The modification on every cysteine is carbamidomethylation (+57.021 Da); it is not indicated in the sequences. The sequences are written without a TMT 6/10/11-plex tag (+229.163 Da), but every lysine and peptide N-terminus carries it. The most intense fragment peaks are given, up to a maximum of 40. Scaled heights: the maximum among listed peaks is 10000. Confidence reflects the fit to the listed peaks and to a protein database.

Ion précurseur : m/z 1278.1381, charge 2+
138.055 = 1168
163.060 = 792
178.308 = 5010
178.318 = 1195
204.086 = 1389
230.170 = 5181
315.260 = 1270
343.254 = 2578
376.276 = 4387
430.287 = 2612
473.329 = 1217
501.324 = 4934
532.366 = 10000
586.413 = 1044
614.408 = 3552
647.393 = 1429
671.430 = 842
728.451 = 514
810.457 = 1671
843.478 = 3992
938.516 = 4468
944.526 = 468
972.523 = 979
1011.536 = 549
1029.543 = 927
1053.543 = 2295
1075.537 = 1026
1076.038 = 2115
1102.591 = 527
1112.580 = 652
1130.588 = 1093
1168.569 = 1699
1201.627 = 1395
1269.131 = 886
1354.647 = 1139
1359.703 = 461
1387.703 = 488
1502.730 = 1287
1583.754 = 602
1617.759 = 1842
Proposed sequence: LSAIGGDEGTAWDDGAYDGVK (confidence 0.99)
Chemical formula: C106[13C]8H173N25[15N]2O39; Precursor mass error: +0.9 ppm; Intensity explained: 84%; Bonds covered: 18 of 20; Measured neutral mass: 2554.262 Da
Fragment annotation: 230.170 intact tag, 315.260 a1, 343.254 b1, 376.276 y1, 430.287 b2, 473.329 a3, 501.324 b3, 532.366 y3, 586.413 a4, 614.408 b4, 647.393 y4, 671.430 b5, 728.451 b6, 810.457 y5, 843.478 b7, 938.516 y7, 944.526 a8, 972.523 b8, 1011.536 b9-H2O, 1029.543 b9, 1053.543 y8, 1102.591 a10, 1112.580 b10-H2O, 1130.588 b10, 1168.569 y9, 1201.627 b11, 1269.131 prec-H2O++, 1354.647 y10, 1359.703 a12, 1387.703 b12, 1502.730 b13, 1583.754 y13, 1617.759 b14

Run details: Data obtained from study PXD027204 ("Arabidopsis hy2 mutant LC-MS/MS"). Sample species: Arabidopsis thaliana. Experimental condition: strain: Col-4; material: seedlings; genotype: wild type; medium: half-strength Murashige and Skoog, 1% sucrose, agar; fraction: 5. Digestion protease: trypsin. MS/MS on Orbitrap Fusion Lumos, fragmentation by HCD.